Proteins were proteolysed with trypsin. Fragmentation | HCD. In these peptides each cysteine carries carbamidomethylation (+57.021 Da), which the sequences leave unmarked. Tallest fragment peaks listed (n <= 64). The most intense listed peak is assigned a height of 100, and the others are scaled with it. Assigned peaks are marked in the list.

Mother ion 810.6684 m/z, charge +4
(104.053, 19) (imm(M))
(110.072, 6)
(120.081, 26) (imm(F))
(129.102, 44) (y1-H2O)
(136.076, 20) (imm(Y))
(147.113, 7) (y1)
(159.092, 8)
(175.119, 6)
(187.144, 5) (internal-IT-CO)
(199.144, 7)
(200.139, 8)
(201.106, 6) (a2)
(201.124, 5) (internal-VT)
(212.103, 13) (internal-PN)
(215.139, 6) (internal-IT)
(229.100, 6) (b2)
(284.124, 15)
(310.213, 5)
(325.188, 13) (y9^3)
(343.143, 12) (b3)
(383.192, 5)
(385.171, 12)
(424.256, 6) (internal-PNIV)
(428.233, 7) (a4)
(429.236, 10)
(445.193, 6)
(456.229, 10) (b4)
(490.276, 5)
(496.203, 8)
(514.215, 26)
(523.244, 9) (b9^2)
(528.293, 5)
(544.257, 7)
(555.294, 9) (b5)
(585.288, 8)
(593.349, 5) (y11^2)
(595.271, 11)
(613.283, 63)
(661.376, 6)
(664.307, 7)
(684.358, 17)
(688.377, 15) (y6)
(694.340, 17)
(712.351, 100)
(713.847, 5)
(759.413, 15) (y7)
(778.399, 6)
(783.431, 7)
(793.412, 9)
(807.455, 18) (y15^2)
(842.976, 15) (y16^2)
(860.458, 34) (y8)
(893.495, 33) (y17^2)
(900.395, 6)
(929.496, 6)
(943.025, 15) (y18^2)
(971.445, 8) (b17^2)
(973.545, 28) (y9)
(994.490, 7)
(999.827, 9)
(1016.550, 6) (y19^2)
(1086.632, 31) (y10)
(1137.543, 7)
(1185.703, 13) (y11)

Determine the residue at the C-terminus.
Lysine, i.e. K.

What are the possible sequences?
* MPNIVCSKDYFVTANSNLVIITAGARQEK (99%)

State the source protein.
L-lactate dehydrogenase A-like 6B (LDHAL6B, Q9BYZ2), residues 123 to 151.

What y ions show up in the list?
y1, y6, y7, y8, y9, y10, y11, y15, y16, y17, y18 and y19.

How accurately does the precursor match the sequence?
-1.0 ppm, based on a calculated m/z of 810.6692.

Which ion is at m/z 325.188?
The identity of the m/z 325.188 peak is y9^3: the last 9 residues (ITAGARQEK), charge 3+.